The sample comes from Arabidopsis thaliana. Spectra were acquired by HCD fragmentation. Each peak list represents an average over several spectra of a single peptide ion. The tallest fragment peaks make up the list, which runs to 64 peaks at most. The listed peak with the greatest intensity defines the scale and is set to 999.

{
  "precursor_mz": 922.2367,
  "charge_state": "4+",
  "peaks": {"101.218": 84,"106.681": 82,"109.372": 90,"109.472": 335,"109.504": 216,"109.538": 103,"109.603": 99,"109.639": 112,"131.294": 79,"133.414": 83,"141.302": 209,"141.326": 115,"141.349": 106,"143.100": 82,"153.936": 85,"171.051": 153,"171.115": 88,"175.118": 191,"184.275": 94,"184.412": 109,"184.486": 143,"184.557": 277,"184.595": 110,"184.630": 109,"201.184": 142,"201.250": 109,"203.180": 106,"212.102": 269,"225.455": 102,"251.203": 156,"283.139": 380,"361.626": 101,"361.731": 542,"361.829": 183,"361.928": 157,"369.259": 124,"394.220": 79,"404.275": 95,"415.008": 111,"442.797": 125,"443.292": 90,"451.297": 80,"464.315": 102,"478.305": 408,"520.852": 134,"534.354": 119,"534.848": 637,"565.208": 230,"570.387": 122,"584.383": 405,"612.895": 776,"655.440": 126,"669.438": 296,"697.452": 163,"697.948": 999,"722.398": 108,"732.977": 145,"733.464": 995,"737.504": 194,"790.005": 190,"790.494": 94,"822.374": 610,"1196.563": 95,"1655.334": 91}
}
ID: (+304.21)-K(+304.21)FALVGIGAIGC(+57.02)SPNALAQGSQDGTTC(+57.02)VER
Assignment confidence: 90%
Other contenders: none
Modified residues: an iTRAQ 8-plex tag on the N-terminus, an iTRAQ 8-plex tag on K1, carbamidomethylation on C12 and carbamidomethylation on C27; Chemical formula: C143[13C]14H261N45[15N]2O50S2; Calculated monoisotopic mass: 3684.9177 Da; Intensity explained: 52%
Peak labels: {"y1+": 175.118, "y7+": 822.374, "b1+": 737.504, "b1++": 369.259, "b2++": 442.797, "b3++": 478.305, "b4++": 534.848, "b5++": 584.383, "b6++": 612.895, "b7++": 669.438, "b8++": 697.948, "b9++": 733.464, "b10++": 790.005, "int. GI": 171.115, "int. PN": 212.102, "int. PNA": 283.139, "b2++ isotope": 443.292, "b10++ isotope": 790.494}